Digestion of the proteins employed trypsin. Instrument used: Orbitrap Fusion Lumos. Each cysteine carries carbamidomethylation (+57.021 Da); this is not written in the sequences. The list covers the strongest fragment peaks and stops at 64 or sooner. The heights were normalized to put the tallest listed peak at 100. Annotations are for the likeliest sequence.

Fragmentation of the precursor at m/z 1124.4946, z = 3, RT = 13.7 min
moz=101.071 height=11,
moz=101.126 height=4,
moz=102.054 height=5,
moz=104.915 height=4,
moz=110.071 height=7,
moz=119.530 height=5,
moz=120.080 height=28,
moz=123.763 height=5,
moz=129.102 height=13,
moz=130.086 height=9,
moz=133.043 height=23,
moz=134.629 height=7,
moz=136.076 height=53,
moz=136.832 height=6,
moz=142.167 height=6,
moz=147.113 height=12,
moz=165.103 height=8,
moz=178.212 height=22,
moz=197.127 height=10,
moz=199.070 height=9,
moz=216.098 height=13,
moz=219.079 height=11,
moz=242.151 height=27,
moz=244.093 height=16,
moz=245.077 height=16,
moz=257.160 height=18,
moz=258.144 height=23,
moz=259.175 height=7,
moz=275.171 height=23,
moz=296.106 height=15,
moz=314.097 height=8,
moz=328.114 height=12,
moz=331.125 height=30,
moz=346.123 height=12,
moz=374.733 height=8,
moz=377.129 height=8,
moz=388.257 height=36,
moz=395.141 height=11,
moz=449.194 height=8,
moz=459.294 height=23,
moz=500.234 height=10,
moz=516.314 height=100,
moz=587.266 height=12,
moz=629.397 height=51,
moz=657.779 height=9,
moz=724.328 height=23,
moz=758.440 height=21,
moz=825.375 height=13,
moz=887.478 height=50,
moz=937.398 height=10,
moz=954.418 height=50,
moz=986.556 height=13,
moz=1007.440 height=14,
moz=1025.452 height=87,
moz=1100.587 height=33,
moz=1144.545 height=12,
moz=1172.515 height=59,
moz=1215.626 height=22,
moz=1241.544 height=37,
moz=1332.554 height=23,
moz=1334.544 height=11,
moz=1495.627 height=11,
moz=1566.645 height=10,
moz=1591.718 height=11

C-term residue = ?
It is lysine (K).

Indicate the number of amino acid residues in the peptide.
29 residues.

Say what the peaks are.
147.11 y1 +K, 275.17 y2 +Q, 388.26 y3 +L, 459.29 y4 +A, 516.31 y5 +G, 629.40 y6 +I, 758.44 y7 +E, 887.48 y8 +E, 986.56 y9 +V, 1100.59 y10 +N, 1215.63 y11 +D, 245.08 b2 +DE, 346.12 b3 +T, 587.27 b5 +IQ, 724.33 b6 +H, 825.38 b7 +T, 954.42 b8 +E, 1025.45 b9 +A, 1172.52 b10 +F, 1332.55 b11 +C, 1495.63 b12 +Y, 1566.65 b13 +A, 129.10 y1-H2O, 130.09 y1-NH3, 257.16 y2-H2O, 258.14 y2-NH3, 328.11 b3-H2O, 937.40 b8-NH3, 1007.44 b9-H2O, 657.78 b11-H2O(2+), 216.10 internal-SQ, 242.15 internal-IQ, 244.09 internal-QD, 331.13 internal-SQD, 395.14 internal-CYA, 101.07 imm(Q), 102.05 imm(E), 110.07 imm(H), 120.08 imm(F), 133.04 imm(C(cam)), 136.08 imm(Y)

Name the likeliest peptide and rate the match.
DETIQHTEAFCYASQDMEDNVEEIGALQK (99%)

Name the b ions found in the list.
b2, b3, b5, b6, b7, b8, b9, b10, b11, b12 and b13.

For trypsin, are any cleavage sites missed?
It has none.

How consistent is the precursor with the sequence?
By calculation the m/z is 1124.4941, which means an error of +0.4 ppm.

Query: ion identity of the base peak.
m/z 516.314 corresponds to y5, i.e. the last 5 residues (GALQK), charge 1+.